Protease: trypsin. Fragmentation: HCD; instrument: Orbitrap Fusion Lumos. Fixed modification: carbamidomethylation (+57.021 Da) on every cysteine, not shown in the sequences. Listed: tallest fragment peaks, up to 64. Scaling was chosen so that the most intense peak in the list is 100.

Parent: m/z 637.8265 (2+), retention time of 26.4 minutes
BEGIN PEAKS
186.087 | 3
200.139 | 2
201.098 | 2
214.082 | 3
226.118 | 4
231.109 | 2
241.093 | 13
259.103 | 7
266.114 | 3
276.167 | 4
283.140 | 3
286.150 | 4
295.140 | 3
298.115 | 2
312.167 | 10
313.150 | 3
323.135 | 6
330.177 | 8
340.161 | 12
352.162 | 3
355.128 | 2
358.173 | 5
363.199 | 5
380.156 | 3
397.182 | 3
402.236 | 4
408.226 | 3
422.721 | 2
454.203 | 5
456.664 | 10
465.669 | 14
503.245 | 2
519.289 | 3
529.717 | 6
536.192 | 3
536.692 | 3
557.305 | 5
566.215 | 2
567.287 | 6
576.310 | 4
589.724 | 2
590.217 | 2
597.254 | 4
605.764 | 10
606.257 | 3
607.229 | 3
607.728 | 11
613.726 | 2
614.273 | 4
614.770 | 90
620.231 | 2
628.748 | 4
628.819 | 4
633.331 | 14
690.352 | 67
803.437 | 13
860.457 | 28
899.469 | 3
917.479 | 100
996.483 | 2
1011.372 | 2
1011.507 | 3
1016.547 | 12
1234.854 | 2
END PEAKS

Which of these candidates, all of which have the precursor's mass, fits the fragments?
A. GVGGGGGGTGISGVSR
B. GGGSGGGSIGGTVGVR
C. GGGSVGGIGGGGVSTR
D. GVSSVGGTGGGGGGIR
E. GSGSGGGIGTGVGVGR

The peptide is GGGSVGGIGGGGVSTR (C). How many b and y ions does each candidate match? 0 for A, 2 for B, 12 for C, 0 for D and 0 for E.

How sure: firm
Assigned peaks: 917.479 y11+, 690.352 y8+, 860.457 y10+, 633.331 y7+, 803.437 y9+, 241.093 b4-H2O+, 1016.547 y12+, 340.161 b5-H2O+, 330.177 a5+, 259.103 b4+, 567.287 b8-H2O+, 363.199 y3+, 358.173 b5+, 454.203 b7-H2O+, 576.310 y6+, 628.819 precursor-H2O++, 276.167 y2+, 899.469 y11-H2O+, 519.289 y5+, 397.182 b6-H2O+, 231.109 a4+